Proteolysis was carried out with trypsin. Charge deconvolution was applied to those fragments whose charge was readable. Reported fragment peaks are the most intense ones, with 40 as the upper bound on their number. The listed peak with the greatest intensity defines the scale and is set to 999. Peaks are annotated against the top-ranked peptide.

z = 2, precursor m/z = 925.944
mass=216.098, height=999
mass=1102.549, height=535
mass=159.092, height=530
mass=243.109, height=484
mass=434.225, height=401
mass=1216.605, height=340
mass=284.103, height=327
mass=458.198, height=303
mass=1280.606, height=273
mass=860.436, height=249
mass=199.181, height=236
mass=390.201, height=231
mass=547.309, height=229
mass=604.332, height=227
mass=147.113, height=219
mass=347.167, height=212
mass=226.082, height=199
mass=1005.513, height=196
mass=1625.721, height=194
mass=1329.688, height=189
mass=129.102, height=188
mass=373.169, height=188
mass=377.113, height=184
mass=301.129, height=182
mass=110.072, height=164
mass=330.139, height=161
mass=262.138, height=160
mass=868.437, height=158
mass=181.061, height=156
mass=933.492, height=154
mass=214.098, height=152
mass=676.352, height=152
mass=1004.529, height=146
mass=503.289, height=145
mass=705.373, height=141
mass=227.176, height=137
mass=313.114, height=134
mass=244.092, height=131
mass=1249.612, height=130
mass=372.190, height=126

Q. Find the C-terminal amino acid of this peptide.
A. Lysine, written K.

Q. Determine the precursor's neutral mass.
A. It is 1849.873 Da, since (m/z − 1.00728) × 2 gives that value.

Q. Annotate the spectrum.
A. 129.102 -> y1-H2O, 147.113 -> y1, 216.098 -> b2, 313.114 -> b3-NH3, 330.139 -> b3, 434.225 -> y4, 458.198 -> b4, 547.309 -> y5, 676.352 -> y6, 860.436 -> y8-CH4SO, 1216.605 -> y11-CH4SO, 1280.606 -> y11, 1329.688 -> y12-CH4SO

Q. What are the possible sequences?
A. SQNQIDQLTM[Oxidation]ELGTEK
Match confidence: 99%